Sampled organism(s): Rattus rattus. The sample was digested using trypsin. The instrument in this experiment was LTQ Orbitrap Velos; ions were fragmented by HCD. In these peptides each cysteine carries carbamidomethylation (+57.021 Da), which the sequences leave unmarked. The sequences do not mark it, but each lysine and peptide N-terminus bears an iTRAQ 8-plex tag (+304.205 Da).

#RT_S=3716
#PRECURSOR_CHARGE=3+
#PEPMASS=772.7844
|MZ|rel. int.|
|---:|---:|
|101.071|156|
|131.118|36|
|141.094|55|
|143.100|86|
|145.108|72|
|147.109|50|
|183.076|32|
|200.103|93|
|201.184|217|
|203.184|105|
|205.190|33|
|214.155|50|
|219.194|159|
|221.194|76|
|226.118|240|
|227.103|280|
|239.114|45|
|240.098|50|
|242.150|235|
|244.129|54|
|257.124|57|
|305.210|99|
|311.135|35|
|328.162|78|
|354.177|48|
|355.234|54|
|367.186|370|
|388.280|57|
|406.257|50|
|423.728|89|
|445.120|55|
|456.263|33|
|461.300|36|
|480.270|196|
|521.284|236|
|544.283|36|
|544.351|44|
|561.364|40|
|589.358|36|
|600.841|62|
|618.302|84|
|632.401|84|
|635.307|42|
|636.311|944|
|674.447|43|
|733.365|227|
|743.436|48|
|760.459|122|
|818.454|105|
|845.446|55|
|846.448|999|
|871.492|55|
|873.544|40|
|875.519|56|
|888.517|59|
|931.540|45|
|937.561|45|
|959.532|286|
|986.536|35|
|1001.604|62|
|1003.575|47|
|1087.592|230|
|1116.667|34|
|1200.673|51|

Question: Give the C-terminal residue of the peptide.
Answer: Proline, symbol P.

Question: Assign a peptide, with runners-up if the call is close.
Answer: TDDPLLQLLQKAQQP
Match confidence: almost certain, 99%

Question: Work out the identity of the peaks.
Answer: {"101.07": "imm Q", "200.10": "internal-AQ", "214.16": "internal-LQ-CO", "226.12": "y2-H2O", "227.10": "y2-NH3", "242.15": "internal-LQ", "244.13": "y2", "257.12": "internal-QQ", "305.21": "cleaved tag", "328.16": "internal-AQQ", "354.18": "y3-H2O", "355.23": "internal-LLQ", "406.26": "b1", "521.28": "b2", "561.36": "internal-QK", "618.30": "b3-H2O", "632.40": "internal-QKA", "636.31": "b3", "674.45": "internal-LQK", "733.37": "b4", "760.46": "internal-QKAQ", "818.45": "a5", "846.45": "b5", "875.52": "y5", "931.54": "a6", "937.56": "b11++", "959.53": "b6", "1003.58": "y6", "1087.59": "b7", "1116.67": "y7", "1200.67": "b8"}

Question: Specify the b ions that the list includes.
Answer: b1, b2, b3, b4, b5, b6, b7, b8 and b11.

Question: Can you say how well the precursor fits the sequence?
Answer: The mass error is +0.2 ppm, as the calculated m/z is 772.7843.

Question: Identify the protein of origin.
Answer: m7GpppX diphosphatase (Dcps, Q8K4F7, Rattus norvegicus), residues 322 to 336.

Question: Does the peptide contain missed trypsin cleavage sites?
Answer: Count: 1. Location: after K11.